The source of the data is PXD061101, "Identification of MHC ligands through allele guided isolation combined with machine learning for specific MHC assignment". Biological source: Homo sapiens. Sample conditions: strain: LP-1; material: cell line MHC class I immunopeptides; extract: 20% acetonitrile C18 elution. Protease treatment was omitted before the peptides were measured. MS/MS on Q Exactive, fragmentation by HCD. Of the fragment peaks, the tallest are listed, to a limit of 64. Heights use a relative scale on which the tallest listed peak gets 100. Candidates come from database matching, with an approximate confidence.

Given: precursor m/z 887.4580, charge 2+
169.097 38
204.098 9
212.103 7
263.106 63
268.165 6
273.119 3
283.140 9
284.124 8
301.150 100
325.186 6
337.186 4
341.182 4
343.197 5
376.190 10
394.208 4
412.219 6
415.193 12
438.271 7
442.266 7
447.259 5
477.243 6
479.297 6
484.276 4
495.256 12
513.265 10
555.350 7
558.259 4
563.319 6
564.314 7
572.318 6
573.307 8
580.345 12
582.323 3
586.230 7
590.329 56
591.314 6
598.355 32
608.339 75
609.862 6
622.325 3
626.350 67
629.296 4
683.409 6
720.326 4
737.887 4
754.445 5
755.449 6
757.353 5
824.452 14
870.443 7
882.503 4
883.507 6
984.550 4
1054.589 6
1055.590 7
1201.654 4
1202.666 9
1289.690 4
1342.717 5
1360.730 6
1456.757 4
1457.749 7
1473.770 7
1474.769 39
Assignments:
204.098	y2 +AN
301.150	y3 +P
415.193	y4 +N
720.326	y7 +FSA
343.197	b3 +VDK
442.266	b4 +V
555.350	b5 +I
683.409	b6 +Q
754.445	b7 +A
882.503	b8 +Q
1054.589	b10 +TA
1201.654	b11 +F
1473.770	b14 +SAN
283.140	y3-H2O
284.124	y3-NH3
325.186	b3-H2O
273.119	int. SAN
Top candidate: VDKVIQAQTAFSANPAN
Conf.: 99%
Elemental formula: C77H124N22O26
Theoretical neutral mass: 1772.9057 Da
Precursor mass error: -2.4 ppm
Intensity explained: 24%
Cleavages seen: 11 of 16
Source protein: Syntenin-1 (SDCBP, O00560)
Residues: 12-28
Observed mass: 1772.901 Da